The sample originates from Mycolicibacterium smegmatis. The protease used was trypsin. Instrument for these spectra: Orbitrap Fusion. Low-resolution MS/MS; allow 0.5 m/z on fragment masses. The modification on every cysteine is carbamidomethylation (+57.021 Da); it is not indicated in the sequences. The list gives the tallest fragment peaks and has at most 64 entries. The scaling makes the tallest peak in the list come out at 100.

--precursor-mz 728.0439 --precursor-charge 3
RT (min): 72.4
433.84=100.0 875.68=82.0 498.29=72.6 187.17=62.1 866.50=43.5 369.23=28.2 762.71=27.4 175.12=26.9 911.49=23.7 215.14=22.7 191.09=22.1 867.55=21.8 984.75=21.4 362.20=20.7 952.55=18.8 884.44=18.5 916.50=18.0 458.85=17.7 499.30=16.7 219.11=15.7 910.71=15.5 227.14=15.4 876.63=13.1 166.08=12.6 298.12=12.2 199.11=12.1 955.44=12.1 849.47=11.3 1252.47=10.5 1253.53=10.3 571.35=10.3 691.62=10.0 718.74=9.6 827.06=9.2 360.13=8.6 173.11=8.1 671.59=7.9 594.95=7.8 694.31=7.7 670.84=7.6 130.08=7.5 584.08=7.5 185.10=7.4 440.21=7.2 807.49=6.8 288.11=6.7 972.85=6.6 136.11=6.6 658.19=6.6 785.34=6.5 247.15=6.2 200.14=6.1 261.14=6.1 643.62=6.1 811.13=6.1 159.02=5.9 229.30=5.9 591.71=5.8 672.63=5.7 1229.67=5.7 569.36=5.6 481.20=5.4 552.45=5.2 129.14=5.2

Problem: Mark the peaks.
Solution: y1 (175.12), y2 (288.11), y4 (498.29), y7 (866.50), y7++ (433.84), y12++ (691.62), y14++ (762.71), y15++ (827.06), y16++ (875.68), y18++ (984.75), b2 (215.14), b3 (362.20), b15++ (785.34), y7-NH3 (849.47), a2 (187.17), y4 M+1 (499.30), y7 M+1 (867.55)

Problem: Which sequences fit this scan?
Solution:
1) TIM(+15.99)APEAAAESLDPRDPLLR, probability 99%

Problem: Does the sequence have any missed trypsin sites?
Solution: 1 missed, following R15.

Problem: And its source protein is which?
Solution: Propionyl-CoA carboxylase beta chain (MSMEG_4329, A0R0B6), residues 2 to 21.

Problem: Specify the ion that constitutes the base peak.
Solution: The m/z 433.84 peak is y7++, meaning the last 7 residues (PRDPLLR), charge 2+.

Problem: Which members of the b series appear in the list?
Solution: b2, b3 and b15.